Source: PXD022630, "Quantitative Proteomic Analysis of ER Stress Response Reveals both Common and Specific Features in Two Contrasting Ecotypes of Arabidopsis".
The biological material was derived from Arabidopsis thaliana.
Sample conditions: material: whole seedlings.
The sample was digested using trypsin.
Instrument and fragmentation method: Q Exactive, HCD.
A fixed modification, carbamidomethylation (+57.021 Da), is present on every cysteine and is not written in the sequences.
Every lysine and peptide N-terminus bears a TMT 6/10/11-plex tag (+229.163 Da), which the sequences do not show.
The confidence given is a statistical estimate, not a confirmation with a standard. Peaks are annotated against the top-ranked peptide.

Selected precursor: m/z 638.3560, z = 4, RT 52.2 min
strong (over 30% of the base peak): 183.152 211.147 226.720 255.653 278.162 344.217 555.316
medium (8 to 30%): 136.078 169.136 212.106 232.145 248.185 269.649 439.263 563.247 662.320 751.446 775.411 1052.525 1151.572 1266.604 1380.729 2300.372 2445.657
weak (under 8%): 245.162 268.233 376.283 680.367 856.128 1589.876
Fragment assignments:
m/z 232.145: y2
m/z 563.247: y5
m/z 662.320: y6
m/z 775.411: y7
m/z 1052.525: y9
m/z 1151.572: y10
m/z 1266.604: y11
m/z 1589.876: y14
m/z 344.217: b1
m/z 555.316: b3
m/z 751.446: b5
m/z 183.152: int. PI-CO
m/z 211.147: int. PI
m/z 212.106: int. PN
m/z 439.263: int. PLID
m/z 136.078: imm. Y
Assignment: NPNPVPIPLIDVNYLVESDGR
Certainty: 99%
Mods: only the fixed ones | Explained intensity: 60% | Bonds covered: 11 of 20 | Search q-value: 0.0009 | Neutral mass: 2549.395 Da | Residues the ladder does not order: P2-N3, P4-V5, P6-I7, P8-I10, N13-Y14, E17-D19, G20-R21